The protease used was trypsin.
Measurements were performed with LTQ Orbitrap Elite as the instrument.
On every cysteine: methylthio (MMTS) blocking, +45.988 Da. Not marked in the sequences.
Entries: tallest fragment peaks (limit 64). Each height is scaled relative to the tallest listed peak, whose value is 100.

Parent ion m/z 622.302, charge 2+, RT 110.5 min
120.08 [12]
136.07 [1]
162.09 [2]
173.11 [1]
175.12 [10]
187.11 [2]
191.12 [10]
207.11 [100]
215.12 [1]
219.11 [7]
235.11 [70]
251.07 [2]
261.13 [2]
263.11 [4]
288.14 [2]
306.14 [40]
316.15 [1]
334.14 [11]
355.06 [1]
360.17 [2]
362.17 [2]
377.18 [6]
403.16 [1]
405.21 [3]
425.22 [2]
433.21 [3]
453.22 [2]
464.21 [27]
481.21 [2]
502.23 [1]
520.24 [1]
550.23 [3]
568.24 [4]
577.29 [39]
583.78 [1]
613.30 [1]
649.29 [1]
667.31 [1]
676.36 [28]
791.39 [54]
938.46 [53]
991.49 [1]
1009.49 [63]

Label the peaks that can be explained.
- 175.12: y1
- 377.18: y3
- 464.21: y4
- 577.29: y5
- 676.36: y6
- 791.39: y7
- 938.46: y8
- 1009.49: y9
- 235.11: b2
- 306.14: b3
- 453.22: b4
- 568.24: b5
- 667.31: b6
- 991.49: y9-H2O
- 288.14: b3-H2O
- 550.23: b5-H2O
- 649.29: b6-H2O
- 207.11: a2
- 425.22: a4
- 613.30: p-H2O^2
- 191.12: internal FA-CO
- 219.11: internal FA
- 334.14: internal AFD
- 362.17: internal FDV
- 433.21: internal AFDV
- 481.21: internal FAFD
- 120.08: imm F

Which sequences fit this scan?
SFAFDVLSSDR
Confidence: 0.99

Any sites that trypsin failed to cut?
Missed cleavages: none.

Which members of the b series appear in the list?
b2, b3, b4, b5 and b6.

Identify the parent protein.
Glyco_trans_2-like domain-containing protein (HPBE_LOCUS19325, A0A183GB74), residues 22 to 32.

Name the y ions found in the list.
y1, y3, y4, y5, y6, y7, y8 and y9.